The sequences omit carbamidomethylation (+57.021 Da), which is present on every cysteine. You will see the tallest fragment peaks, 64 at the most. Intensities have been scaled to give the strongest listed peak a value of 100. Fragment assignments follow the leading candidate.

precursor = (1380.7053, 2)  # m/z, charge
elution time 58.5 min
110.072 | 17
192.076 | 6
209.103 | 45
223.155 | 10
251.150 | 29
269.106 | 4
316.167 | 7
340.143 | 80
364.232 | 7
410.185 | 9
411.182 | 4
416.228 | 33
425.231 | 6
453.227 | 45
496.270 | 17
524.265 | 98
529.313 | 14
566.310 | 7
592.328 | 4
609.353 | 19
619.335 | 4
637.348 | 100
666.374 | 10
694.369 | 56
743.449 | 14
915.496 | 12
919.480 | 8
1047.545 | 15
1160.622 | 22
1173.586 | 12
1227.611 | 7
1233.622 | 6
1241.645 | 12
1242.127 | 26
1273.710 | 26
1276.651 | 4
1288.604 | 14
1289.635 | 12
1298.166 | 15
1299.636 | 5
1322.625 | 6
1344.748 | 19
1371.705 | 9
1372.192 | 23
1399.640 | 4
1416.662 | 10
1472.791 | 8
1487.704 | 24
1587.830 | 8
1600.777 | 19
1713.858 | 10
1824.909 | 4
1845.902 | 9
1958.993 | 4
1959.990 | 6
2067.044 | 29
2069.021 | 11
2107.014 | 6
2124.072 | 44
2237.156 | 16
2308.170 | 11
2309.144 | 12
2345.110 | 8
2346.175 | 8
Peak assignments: 637.348 b6 | 524.265 b5 | 340.143 b3 | 694.369 b7 | 453.227 b4 | 209.103 b2 | 2124.072 y19 | 416.228 y3 | 251.150 int LH | 2067.044 y18 | 1273.710 b12 | 1487.704 y13 | 1372.192 prec-NH3++ | 1160.622 b11 | 609.353 a6 | 1344.748 b13 | 1600.777 y14 | 496.270 a5 | 110.072 Imm-H | 2237.156 y20 | 1047.545 b10 | 1298.166 b24++ | 743.449 y6 | 1288.604 y11 | 529.313 y4 | 915.496 y8 | 1173.586 y10 | 1289.635 b24-NH3++ | 2308.170 y21 | 666.374 a7 | 1416.662 y12 | 1713.858 y15 | 223.155 int LH-CO | 1845.902 b17 | 1371.705 prec-H2O++ | 919.480 b9 | 1472.791 b14 | 1587.830 b15 | 364.232 int LLH | 316.167 int MLA | 2107.014 y19-NH3 | 425.231 a4 | 619.335 b6-H2O | 269.106 int HM | 1399.640 y12-NH3 | 1824.909 y16-NH3 | 1276.651 y23++
Putative peptide: AHMLALGPQQLLAQDEEGDTLLHLF
Reliability: almost certain
Backbone bonds with an ion: 18 of 24 | Measured neutral mass: 2759.396 Da | Order taken from the database: A1-H2, P8-Q9, G18-D19, T20-L21, H23-L24

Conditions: Biological source: Homo sapiens. Fragmentation: HCD.